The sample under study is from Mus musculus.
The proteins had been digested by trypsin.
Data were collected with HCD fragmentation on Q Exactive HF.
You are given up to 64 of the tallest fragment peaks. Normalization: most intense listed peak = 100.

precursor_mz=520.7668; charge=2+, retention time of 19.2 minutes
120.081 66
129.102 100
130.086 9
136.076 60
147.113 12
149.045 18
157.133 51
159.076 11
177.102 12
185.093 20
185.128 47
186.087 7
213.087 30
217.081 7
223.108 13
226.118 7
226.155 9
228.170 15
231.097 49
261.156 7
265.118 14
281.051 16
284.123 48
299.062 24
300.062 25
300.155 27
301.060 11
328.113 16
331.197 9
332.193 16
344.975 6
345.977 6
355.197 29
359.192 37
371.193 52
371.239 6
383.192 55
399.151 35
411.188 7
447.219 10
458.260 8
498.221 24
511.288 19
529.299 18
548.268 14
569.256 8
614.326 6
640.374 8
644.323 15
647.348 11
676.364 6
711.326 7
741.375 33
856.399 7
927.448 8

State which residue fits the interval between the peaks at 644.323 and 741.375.
The gap equals 97.052 and corresponds to proline (P), which has a residue mass of 97.053.

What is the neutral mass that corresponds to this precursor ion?
It is 1039.519 Da, since (m/z − 1.00728) × 2 gives that value.

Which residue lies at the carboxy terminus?
That is aspartate (D).

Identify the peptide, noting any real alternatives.
IADPDAVKPD
Conf.: near certain

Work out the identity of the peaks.
231.097: y2 | 359.192: y3 | 458.260: y4 | 529.299: y5 | 644.323: y6 | 741.375: y7 | 371.193: y7++ | 856.399: y8 | 927.448: y9 | 185.128: b2 | 300.155: b3 | 213.087: y2-H2O | 511.288: y5-H2O | 157.133: a2 | 284.123: internal ADP | 328.113: internal DPD | 383.192: internal PDAV | 399.151: internal ADPD

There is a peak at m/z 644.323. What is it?
The ion observed at m/z 644.323 is y6. It represents the last 6 residues (DAVKPD), charge 1+.

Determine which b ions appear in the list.
b2 and b3.